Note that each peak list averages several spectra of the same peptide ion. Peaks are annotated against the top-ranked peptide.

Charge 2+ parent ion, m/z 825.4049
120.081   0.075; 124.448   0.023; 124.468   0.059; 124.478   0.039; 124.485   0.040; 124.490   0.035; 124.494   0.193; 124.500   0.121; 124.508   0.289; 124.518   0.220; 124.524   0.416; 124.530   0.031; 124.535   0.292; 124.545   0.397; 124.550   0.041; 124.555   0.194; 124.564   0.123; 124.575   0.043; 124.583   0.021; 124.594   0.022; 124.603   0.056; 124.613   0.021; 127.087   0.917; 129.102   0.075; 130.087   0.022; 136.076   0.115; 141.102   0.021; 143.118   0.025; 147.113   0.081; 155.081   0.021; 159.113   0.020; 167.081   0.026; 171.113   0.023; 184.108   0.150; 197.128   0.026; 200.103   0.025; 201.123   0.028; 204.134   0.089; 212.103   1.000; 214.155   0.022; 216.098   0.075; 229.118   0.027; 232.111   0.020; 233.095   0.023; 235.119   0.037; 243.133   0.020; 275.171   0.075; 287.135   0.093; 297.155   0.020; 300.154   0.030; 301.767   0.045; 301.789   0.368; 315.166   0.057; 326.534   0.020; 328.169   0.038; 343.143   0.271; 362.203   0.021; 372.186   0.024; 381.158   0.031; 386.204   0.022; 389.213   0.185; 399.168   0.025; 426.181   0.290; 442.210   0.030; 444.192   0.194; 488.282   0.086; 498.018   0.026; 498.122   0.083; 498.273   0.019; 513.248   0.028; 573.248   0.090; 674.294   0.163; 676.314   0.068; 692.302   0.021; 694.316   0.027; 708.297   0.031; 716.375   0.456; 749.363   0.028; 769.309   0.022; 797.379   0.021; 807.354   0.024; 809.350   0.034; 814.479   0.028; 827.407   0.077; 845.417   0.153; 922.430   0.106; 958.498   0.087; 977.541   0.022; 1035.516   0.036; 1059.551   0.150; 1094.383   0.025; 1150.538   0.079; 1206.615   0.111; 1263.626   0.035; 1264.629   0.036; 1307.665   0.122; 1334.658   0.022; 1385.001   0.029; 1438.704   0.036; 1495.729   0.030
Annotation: y1 +K (147.113), y2 +G (204.134), y3 +A (275.171), y4 +N (389.213), y5 +V (488.282), y7 +PM (716.375), y8 +E (845.417), y9 +I (958.498), y10 +T (1059.551), y11 +F (1206.615), y12 +T (1307.665), y13 +M (1438.704), y14 +G (1495.729), b1 +[+57.0215]-P (155.081), b2 +G (212.103), b3 +M (343.143), b4 +T (444.192), b6 +FT (692.302), y1-H2O (129.102), y1-NH3 (130.087), y4-NH3 (372.186), y8-H2O (827.407), b4-H2O (426.181), b5-H2O (573.248), b6-H2O (674.294), a1 (127.087), a2 (184.108), int(MT) (233.095), int(IE) (243.133), int(PMV) (328.169), int(FTI) (362.203), int(PMVN) (442.210), int(PMVNA) (513.248), F immonium (120.081)
Leading candidate: [+57.0215]-PGMTFTIEPMVNAGK - high, 95%
Calculated mass: 1648.7953 Da
Bonds covered: 13 of 14
Protein match: Methionine aminopeptidase (map, P0AE18)
Residues: 197-211
Organism: Escherichia coli

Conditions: The sample was taken from Escherichia coli. Fragmentation method: HCD.